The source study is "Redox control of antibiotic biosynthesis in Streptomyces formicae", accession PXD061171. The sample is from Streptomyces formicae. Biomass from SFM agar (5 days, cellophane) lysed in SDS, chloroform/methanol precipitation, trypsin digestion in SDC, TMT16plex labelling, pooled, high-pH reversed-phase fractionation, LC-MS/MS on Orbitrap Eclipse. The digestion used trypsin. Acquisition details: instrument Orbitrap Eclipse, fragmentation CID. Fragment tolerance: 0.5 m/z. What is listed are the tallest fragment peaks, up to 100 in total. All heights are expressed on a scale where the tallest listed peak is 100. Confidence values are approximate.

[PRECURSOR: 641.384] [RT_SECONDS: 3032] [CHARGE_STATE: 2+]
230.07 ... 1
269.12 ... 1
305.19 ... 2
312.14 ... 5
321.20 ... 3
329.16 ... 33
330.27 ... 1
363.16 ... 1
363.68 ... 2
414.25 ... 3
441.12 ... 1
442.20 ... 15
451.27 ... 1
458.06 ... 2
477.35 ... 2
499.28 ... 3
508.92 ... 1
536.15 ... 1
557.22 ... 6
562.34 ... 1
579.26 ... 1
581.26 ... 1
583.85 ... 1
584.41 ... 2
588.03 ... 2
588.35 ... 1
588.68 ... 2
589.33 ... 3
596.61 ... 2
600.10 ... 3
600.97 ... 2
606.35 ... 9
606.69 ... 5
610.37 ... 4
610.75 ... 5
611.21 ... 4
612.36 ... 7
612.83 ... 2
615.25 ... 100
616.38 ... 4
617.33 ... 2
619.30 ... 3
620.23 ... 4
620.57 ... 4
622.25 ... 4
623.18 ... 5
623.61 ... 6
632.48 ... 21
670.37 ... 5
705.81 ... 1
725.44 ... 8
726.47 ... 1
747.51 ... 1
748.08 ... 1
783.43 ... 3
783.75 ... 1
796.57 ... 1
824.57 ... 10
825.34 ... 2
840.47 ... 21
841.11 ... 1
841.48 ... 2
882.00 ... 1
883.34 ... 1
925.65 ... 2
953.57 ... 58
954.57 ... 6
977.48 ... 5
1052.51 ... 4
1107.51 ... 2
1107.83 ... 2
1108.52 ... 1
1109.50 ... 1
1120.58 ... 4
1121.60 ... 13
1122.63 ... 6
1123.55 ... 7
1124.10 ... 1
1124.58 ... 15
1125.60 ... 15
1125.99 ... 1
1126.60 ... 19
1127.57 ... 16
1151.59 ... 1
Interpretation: (tmtpro)-HGLIVEPGR - 99%
Modified residues: a TMTpro tag on the N-terminus | Chemical formula: C51[13C]7H97N15[15N]2O15 | Share of listed intensity explained: 38% | Cleavages seen: 7 of 8 | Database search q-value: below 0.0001 | Stretches of unproven order: P7-G8
Annotation:
- y3, 329.16
- y5, 557.22
- y6, 670.37
- y7, 783.43
- y8, 840.47
- b1, 442.20
- b2, 499.28
- b3, 612.36
- b4, 725.44
- b5, 824.57
- b6, 953.57
- b8, 1107.51
- y3-NH3, 312.14
- a1, 414.25
- precursor-H2O 2+, 632.48
- b4 M+1, 726.47
- b6 M+1, 954.57